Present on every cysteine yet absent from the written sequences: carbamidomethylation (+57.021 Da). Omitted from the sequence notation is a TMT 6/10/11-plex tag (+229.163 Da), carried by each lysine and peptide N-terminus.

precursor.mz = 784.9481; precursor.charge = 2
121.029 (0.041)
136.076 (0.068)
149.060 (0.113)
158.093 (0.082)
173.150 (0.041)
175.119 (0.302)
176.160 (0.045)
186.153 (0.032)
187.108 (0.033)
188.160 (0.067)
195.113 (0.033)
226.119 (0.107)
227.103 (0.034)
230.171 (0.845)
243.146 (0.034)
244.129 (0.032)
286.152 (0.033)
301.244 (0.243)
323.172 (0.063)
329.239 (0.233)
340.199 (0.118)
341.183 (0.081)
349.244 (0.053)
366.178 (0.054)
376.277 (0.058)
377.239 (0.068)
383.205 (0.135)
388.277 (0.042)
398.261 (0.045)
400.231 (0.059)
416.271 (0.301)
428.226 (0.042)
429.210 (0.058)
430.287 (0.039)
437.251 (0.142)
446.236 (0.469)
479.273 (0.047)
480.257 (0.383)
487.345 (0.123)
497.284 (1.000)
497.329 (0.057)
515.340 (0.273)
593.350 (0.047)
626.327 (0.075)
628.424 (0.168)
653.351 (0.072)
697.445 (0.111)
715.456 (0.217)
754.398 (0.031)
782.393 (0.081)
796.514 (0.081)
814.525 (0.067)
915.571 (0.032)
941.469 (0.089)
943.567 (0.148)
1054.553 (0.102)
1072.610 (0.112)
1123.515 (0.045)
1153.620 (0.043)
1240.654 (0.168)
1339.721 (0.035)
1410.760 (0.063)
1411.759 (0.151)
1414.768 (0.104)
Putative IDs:
#1 VSVISVEEPPQR, secure
Mass error: +2.8 ppm | Cleavages seen: 10 of 11 | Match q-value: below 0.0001 | From protein: Electron transfer flavoprotein subunit beta (Etfb, Q9DCW4) | Residues: 222-233 | Precursor neutral mass: 1567.882 Da | Stretches of unproven order: P10-Q11
Ion assignments: y1-NH3 (158.09); y1 (175.12); internal SV (187.11); internal PP (195.11); internal PQ (226.12); internal EP (227.10); tag ion (230.17); y2-NH3 (286.15); a1 (301.24); internal PPQ (323.17); b1 (329.24); y3-NH3 (383.21); a2 (388.28); b2-H2O (398.26); y3 (400.23); b2 (416.27); y4-H2O (479.27); y4-NH3 (480.26); a3 (487.35); y4 (497.28); b3-H2O (497.33); b3 (515.34); y5 (626.33); b4 (628.42); b5-H2O (697.45); b5 (715.46); b6-H2O (796.51); b6 (814.53); a7 (915.57); y8 (941.47); b7 (943.57); y9 (1054.55); b8 (1072.61); y10 (1153.62); y11 (1240.65)

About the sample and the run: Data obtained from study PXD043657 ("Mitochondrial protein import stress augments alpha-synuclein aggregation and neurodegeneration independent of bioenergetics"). This sample is of Mus musculus origin. The sample: material: spinal cord, Triton X-100 insoluble fraction; extract: 0.5% Triton X-100 insoluble fraction. The protease used was trypsin. Spectrometer: Orbitrap Fusion Lumos.